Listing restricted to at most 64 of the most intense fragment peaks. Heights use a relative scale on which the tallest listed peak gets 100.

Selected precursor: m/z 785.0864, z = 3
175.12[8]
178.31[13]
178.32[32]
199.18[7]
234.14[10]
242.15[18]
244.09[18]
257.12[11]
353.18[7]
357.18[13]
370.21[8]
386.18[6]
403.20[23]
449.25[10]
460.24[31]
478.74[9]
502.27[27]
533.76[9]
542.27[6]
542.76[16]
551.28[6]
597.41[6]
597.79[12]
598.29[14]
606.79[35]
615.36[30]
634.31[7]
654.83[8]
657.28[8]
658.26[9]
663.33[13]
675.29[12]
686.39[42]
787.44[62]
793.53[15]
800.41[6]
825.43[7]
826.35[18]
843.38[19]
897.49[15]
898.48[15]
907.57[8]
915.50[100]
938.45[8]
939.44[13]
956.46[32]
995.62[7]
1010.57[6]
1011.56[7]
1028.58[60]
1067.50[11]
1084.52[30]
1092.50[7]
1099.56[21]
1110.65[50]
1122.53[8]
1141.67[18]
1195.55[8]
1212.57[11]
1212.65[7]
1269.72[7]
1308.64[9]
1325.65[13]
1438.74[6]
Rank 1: QFFHDPALQQLIQTALVNNR (confidence 0.99)
Molecular formula: C106H165N31O30; Precursor mass error: +1.5 ppm; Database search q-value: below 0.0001; Measured neutral mass: 2352.237 Da; Residues the ladder does not order: Q1-H4, P6-A7
Annotated peaks: 175.12 is y1 +R, 403.20 is y3 +NN, 502.27 is y4 +V, 615.36 is y5 +L, 686.39 is y6 +A, 787.44 is y7 +T, 915.50 is y8 +Q, 1028.58 is y9 +I, 1141.67 is y10 +L, 1269.72 is y11 +Q, 897.49 is y16(2+), 675.29 is b5, 843.38 is b7 +PA, 956.46 is b8 +L, 478.74 is b8(2+), 1084.52 is b9 +Q, 542.76 is b9(2+), 1212.57 is b10 +Q, 606.79 is b10(2+), 1325.65 is b11 +L, 663.33 is b11(2+), 1438.74 is b12 +I, 386.18 is y3-17, 898.48 is y8-17, 449.25 is y8-18(2+), 1010.57 is y9-18, 1011.56 is y9-17, 657.28 is b5-18, 658.26 is b5-17, 826.35 is b7-17, 938.45 is b8-18, 939.44 is b8-17, 1067.50 is b9-17, 533.76 is b9-18(2+), 1195.55 is b10-17, 597.79 is b10-18(2+), 1308.64 is b11-17, 654.83 is b11-17(2+), 825.43 is b14-18(2+), 242.15 is int(LQ), 257.12 is int(QQ), 370.21 is int(LQQ), 598.29 is b10-18(2+)+i

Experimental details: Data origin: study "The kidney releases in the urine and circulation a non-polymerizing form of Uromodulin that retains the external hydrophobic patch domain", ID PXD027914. The sample: organism: Homo sapiens; method: Orbitrap Fusion Lumos, trypsin digest, EThcD. The enzyme used for digestion was trypsin. For these spectra the fragmentation method was HCD.